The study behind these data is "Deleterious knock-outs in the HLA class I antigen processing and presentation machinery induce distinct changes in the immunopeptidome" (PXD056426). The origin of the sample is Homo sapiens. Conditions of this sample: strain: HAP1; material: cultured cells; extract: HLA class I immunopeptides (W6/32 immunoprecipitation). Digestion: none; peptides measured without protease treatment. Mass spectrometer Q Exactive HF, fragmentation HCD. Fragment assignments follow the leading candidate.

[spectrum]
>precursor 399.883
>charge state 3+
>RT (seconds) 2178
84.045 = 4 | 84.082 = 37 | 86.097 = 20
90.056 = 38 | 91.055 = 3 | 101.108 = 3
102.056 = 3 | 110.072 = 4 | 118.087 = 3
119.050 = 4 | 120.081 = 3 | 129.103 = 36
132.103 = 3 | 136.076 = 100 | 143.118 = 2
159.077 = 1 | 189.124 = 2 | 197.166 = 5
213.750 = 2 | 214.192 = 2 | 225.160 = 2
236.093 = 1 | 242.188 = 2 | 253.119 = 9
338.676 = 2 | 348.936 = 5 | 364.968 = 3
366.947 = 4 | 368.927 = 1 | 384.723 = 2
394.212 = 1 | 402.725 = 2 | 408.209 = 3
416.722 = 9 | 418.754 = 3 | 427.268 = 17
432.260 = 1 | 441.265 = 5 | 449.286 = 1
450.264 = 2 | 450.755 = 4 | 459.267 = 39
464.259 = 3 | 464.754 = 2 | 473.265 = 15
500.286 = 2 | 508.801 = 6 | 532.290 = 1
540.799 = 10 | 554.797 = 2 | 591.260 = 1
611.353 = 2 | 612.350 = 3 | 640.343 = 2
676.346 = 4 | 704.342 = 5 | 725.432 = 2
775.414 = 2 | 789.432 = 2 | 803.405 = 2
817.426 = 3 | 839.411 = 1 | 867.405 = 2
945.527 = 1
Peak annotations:
| m/z | ion |
|---|---|
| 84.045 | immonium E-H2O |
| 84.082 | immonium K-NH3 |
| 86.097 | immonium L/I |
| 90.056 | y1 |
| 101.108 | a1 |
| 102.056 | immonium E |
| 136.076 | immonium Y |
| 214.192 | a2 |
| 225.160 | b2-NH3 |
| 242.188 | b2 |
| 253.119 | y2 |
| 394.212 | p-NH3³⁺ |
| 408.209 | b7-NH3²⁺ |
| 416.722 | b7²⁺ |
| 464.259 | b8-H2O²⁺ |
| 464.754 | b8-NH3²⁺ |
| 473.265 | b8²⁺ |
| 554.797 | b9²⁺ |
| 775.414 | b6 |
| 945.527 | b8 |
Putative IDs:
1) KLTEM[+15.9949]RGIYA (99%)
Backbone bonds with an ion: 5 of 9
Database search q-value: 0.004
Observed mass: 1196.627 Da
Order not shown by the fragments: K1-L2, T3-R6